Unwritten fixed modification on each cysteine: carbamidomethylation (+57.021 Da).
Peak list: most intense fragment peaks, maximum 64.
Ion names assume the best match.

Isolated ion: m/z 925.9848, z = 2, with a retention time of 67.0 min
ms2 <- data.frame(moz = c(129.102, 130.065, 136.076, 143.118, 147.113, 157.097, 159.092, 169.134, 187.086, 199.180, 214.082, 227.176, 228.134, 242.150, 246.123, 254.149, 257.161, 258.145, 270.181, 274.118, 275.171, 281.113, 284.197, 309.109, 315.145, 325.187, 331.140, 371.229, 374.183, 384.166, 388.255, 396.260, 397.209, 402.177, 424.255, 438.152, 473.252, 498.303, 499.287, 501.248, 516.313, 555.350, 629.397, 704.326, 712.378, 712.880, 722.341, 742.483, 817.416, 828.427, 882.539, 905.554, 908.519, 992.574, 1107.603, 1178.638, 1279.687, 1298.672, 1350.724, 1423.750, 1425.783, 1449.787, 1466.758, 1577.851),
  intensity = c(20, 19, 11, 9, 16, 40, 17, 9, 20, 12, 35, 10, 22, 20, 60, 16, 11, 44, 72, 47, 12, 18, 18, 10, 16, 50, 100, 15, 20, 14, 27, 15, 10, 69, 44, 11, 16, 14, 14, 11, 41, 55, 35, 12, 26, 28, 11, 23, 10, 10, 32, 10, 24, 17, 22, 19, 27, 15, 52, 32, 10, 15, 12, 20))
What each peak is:
147.113  y_1+
275.171  y_2+
388.255  y_3+
516.313  y_4+
629.397  y_5+
742.483  y_6+
992.574  y_8+
1107.603  y_9+
1178.638  y_10+
1279.687  y_11+
1350.724  y_12+
1449.787  y_13+
1577.851  y_15+
274.118  b_2+
331.140  b_3+
402.177  b_4+
501.248  b_5+
129.102  y_1-H2O+
257.161  y_2-H2O+
258.145  y_2-NH3+
371.229  y_3-NH3+
498.303  y_4-H2O+
499.287  y_4-NH3+
384.166  b_4-H2O+
246.123  a_2+
374.183  a_4+
473.252  a_5+
199.180  int LL-CO
227.176  int LL
228.134  int GAV
242.150  int LQ
315.145  int WGA
136.076  Imm-Y
159.092  Imm-W
ID: SWGAVATADSYLLQLQK 0.99
Monoisotopic mass: 1849.9574 Da; Precursor mass error: -1.3 ppm; Intensity explained: 57%; Backbone bonds with an ion: 14 of 16; Source protein: Host cell factor 1 (HCFC1, P51610); Order not fixed by the main ion series: S1-W2, S10-Y11

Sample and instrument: Taxon: Homo sapiens. Sample details: clinical group: histologically normal; time: adult; material: monocytes; extract: basic reversed-phase peptide fractionation; method: basic reversed-phase fractionation, LTQ Orbitrap Elite; fraction: 17. Fragment ions were generated by HCD.